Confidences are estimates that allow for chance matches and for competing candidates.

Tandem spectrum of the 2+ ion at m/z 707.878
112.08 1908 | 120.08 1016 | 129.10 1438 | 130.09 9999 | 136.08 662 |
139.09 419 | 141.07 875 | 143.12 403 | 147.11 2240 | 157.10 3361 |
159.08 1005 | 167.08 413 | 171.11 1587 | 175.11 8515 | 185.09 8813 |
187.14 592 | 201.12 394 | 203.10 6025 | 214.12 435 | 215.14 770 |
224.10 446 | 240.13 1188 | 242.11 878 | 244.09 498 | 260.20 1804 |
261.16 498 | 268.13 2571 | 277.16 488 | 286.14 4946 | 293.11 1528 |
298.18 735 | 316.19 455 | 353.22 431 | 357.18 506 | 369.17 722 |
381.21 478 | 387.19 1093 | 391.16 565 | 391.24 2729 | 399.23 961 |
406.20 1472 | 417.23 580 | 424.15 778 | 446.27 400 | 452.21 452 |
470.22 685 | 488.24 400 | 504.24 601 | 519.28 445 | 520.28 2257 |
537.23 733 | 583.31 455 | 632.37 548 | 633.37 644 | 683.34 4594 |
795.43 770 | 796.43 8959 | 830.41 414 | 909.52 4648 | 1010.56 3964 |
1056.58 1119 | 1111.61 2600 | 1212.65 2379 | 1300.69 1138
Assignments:
- y1+ +K, 147.11
- y2+ +L, 260.20
- y3+ +M, 391.24
- y4+ +E, 520.28
- y5+ +Y, 683.34
- y6+ +I, 796.43
- y7+ +L, 909.52
- y8+ +T, 1010.56
- y9+ +T, 1111.61
- y10+ +T, 1212.65
- b2+ +TT, 203.10
- y1-H2O+, 129.10
- y1-NH3+, 130.09
- b2-H2O+, 185.09
- b3-H2O+, 286.14
- b4-H2O+, 387.19
- b5-H2O+, 488.24
- a2+, 175.11
- int TL-CO, 187.14
- int TL, 215.14
- int IY, 277.16
- int YE, 293.11
- int TTL-H2O, 298.18
- int TTL, 316.19
- int IYE, 406.20
- int TTTL, 417.23
- int YEM, 424.15
- int LIYE, 519.28
- int IYEM, 537.23
- imm(Y), 136.08
Call: TTTTTLIYEMLK
Certainty: confident, 99%
Calculated mass: 1413.7425 Da
Explained intensity: 75%
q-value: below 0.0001
Protein match: UDP-N-acetylmuramoylalanine--D-glutamate ligase (murD, Q03522)
Species: Bacillus subtilis
Stretches of unproven order: none

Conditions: The sample derives from Bacillus subtilis subsp. subtilis str. 168. Conditions of this sample: strain: 168. The proteins underwent trypsin digestion. Which instrument? Q Exactive.